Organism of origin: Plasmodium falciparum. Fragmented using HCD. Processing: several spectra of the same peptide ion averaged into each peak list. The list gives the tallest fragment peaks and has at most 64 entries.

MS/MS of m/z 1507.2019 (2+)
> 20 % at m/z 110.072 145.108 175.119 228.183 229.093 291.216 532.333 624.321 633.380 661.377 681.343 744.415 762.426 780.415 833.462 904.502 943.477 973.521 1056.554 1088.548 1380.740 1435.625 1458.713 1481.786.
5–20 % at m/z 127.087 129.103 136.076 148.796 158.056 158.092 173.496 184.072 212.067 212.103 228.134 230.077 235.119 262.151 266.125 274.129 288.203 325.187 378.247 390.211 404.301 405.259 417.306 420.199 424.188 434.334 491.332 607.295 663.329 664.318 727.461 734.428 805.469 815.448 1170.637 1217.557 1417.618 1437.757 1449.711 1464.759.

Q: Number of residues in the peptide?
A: 24 amino acid residues.

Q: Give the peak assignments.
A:
175.119	y1
262.151	y2
390.211	y3
624.321	y5
681.343	y6
780.415	y7
943.477	y8
1056.554	y9
1380.740	y12
1481.786	y13
417.306	b1
532.333	b2
661.377	b3
762.426	b4
833.462	b5
904.502	b6
158.092	y1-NH3
607.295	y5-NH3
663.329	y6-H2O
664.318	y6-NH3
1464.759	y13-NH3
744.415	b4-H2O
815.448	b5-H2O
973.521	b7-H3PO4
1088.548	b8-H3PO4
633.380	a3
734.428	a4
805.469	a5
212.103	internal PN
228.134	internal NI
235.119	internal PH
266.125	internal HQ
325.187	internal PNI
420.199	internal GPHQ
110.072	immonium H
136.076	immonium Y
145.108	tag ion

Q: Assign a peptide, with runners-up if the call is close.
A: [+144.1021]-K[+144.1021]DETAAS[+79.9663]DC[+57.0215]ADTPNILYVGPHQSR, 0.99

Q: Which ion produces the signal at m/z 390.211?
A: m/z 390.211 corresponds to y3, i.e. the last 3 residues (QSR), charge 1+.

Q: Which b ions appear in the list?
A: b1, b2, b3, b4, b5 and b6.